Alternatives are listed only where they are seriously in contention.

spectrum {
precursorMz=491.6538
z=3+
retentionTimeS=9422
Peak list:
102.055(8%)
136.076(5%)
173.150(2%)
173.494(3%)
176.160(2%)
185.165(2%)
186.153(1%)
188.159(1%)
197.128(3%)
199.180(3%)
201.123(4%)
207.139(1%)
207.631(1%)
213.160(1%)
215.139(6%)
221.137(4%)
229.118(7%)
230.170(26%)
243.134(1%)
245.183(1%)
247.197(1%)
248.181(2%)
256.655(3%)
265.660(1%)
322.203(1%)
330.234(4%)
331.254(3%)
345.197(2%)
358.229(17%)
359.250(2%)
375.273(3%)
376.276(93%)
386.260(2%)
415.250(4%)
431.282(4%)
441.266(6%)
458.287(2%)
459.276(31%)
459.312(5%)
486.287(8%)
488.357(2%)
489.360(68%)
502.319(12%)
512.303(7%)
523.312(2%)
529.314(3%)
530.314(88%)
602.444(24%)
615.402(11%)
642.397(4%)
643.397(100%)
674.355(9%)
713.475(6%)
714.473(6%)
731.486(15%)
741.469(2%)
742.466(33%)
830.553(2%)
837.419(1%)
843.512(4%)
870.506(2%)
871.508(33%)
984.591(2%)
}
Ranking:
- [TMT6plex]-QTALVELLK[TMT6plex] (confidence 99%)
PTMs: a TMT 6/10/11-plex tag on the N-terminus and a TMT 6/10/11-plex tag on K9 | Formula: C62[13C]8H123N13[15N]2O18 | Error: +1.1 ppm | Share of listed intensity explained: 88% | Cleavages seen: 8 of 8 | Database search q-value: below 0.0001 | Observed mass: 1471.940 Da | Order taken from the database: none
Marked peaks:
376.276  y1
489.360  y2
245.183  y2 2+
602.444  y3
731.486  y4
830.553  y5
358.229  b1
459.276  b2
530.314  b3
643.397  b4
742.466  b5
871.508  b6
984.591  b7
359.250  y1-NH3
713.475  y4-H2O
441.266  b2-H2O
512.303  b3-H2O
330.234  a1
431.282  a2
502.319  a3
615.402  a4
714.473  a5
843.512  a6
185.165  internal LV-CO
201.123  internal VE-CO
213.160  internal LV
215.139  internal EL-CO
229.118  internal VE
243.134  internal EL
102.055  imm. E
230.170  tag ion

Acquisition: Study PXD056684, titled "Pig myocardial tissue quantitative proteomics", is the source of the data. Species of origin: Sus scrofa domesticus. The enzyme used for digestion was trypsin. MS2 spectra: HCD, acquired on Orbitrap Fusion.